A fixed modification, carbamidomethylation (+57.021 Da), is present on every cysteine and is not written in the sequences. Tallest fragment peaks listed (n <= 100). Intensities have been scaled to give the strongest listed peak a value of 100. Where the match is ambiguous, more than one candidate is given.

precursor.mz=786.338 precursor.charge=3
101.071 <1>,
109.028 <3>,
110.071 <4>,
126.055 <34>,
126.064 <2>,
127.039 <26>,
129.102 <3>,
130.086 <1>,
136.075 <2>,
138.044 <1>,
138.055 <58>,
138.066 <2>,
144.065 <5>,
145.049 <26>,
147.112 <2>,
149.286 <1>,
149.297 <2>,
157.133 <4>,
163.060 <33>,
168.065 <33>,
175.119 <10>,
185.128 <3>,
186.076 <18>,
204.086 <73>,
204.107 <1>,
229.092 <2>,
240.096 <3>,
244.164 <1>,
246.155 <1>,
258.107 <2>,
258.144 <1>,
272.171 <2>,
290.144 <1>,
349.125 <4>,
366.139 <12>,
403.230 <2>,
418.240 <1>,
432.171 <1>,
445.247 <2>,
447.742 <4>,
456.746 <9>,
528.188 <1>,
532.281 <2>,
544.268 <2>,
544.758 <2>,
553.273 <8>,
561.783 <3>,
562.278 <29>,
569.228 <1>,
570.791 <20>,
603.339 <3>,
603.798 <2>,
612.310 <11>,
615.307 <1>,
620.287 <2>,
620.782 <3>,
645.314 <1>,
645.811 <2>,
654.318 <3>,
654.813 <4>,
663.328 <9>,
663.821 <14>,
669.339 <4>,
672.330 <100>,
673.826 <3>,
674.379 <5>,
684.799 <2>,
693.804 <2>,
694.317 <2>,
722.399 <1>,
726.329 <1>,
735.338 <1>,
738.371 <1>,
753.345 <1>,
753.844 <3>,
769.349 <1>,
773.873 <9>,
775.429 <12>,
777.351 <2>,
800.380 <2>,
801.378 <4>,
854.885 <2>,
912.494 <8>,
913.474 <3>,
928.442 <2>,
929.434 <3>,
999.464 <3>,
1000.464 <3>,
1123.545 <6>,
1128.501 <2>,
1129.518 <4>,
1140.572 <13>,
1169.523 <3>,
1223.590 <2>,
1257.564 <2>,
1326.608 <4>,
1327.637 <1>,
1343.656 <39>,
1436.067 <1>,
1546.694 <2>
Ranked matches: {"NN[+1216.4229]HTASILDR": 0.90}
Modified residues: an N-glycan of composition HexNAc2Hex5 on N2
Elemental formula: C92H153N19O52
Monoisotopic mass: 2355.9912 Da
Protein: CD63 antigen (CD63, P08962)
Organism: Homo sapiens
Observed mass: 2355.992 Da
Peak assignments: [(110.071, "imm H"), (138.055, "oxonium HexNAc fragment"), (144.065, "oxonium HexNAc fragment"), (168.065, "oxonium HexNAc-2H2O"), (175.119, "y1"), (186.076, "oxonium HexNAc-H2O"), (204.086, "oxonium HexNAc"), (229.092, "b2"), (290.144, "y2"), (349.125, "b3-NH3"), (366.139, "oxonium HexHexNAc"), (403.230, "y3"), (447.742, "y8-H2O++"), (456.746, "y8++"), (528.188, "oxonium Hex2HexNAc"), (570.791, "Y0++"), (603.339, "y5"), (672.330, "Y1++"), (674.379, "y6"), (773.873, "Y2++"), (775.429, "y7"), (854.885, "Y3++"), (912.494, "y8"), (1140.572, "Y0"), (1343.656, "Y1")]

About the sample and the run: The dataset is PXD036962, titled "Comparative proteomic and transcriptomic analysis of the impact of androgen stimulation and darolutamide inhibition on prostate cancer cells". Species: Homo sapiens. enzyme=trypsin. The instrument was Q Exactive Plus, and the fragmentation method was HCD.